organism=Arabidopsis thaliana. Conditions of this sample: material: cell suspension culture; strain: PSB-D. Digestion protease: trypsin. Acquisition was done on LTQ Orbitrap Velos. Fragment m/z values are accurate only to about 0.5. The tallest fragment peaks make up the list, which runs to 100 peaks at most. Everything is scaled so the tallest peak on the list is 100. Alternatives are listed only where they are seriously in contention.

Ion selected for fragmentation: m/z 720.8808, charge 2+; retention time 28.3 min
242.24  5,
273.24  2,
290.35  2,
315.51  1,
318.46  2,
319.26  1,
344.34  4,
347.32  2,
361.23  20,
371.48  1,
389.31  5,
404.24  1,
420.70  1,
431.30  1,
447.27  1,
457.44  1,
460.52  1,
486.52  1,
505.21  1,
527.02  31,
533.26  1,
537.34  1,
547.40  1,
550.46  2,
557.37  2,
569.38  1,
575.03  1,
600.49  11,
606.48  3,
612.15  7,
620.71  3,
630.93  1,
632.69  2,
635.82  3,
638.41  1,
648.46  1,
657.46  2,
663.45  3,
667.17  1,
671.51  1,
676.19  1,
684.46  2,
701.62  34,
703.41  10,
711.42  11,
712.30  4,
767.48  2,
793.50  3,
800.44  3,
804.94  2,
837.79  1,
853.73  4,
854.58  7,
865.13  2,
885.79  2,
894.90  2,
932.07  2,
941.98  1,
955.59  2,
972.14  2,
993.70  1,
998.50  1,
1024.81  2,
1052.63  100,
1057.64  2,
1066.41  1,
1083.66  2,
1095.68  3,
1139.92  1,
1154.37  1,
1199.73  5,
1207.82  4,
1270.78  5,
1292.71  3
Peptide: VAAFPC(cam)FTSILSK
Chance of being right: 0.99
Lower-ranked matches: n/a
Precursor error: -0.9 ppm | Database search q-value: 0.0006 | Order not shown by the fragments: V1-A2, C6-F7, T8-L11, S12-K13
Identified fragments: 242.24: b3 | 361.23: a4 | 389.31: b4 | 527.02: y9++ | 600.49: y10++ | 711.42: precursor-H2O++ | 793.50: b7 | 955.59: y8 | 1052.63: y9 | 1199.73: y10 | 1207.82: b11 | 1270.78: y11